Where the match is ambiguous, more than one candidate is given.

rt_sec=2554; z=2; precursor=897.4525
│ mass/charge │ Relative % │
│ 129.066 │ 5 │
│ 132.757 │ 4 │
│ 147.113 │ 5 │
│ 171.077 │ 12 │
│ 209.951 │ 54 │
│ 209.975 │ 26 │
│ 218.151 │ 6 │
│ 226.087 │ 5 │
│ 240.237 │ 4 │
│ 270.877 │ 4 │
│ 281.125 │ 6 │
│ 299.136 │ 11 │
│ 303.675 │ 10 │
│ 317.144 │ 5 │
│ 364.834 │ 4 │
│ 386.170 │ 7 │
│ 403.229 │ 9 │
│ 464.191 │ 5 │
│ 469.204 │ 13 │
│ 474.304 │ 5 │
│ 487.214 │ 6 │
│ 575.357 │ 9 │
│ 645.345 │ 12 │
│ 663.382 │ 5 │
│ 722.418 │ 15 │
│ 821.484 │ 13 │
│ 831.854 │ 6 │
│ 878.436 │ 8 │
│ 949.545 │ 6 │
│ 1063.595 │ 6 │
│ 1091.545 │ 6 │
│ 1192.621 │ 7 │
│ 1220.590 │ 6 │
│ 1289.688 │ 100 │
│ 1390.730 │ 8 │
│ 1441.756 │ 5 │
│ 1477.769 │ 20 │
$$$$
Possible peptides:
1. STQSTPENQVFTSVLR (99%)
Mods: none; Source protein: Lysosomal alpha-mannosidase (manA, P34098); Location: 218-233; Organism: Dictyostelium discoideum; Measured neutral mass: 1792.890 Da; Order taken from the database: S1-Q3, S13-R16
Annotation:
171.08	b2-H2O
299.14	b3-H2O
317.14	b3
386.17	b4-H2O
469.20	int(PENQ)
474.30	y4
487.21	b5-H2O
575.36	y5
645.35	y11^2
722.42	y6
821.48	y7
949.55	y8
1063.60	y9
1192.62	y10
1289.69	y11
1390.73	y12
1477.77	y13

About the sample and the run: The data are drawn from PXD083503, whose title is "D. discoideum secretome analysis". The sample material stems from Dictyostelium discoideum. The sample: material: culture supernatant (secretome); treatment: starvation; time: 6 h; medium: phosphate buffer-sorbitol with 100 µM CaCl2. Digestion protease: trypsin. Acquisition instrument: Q Exactive.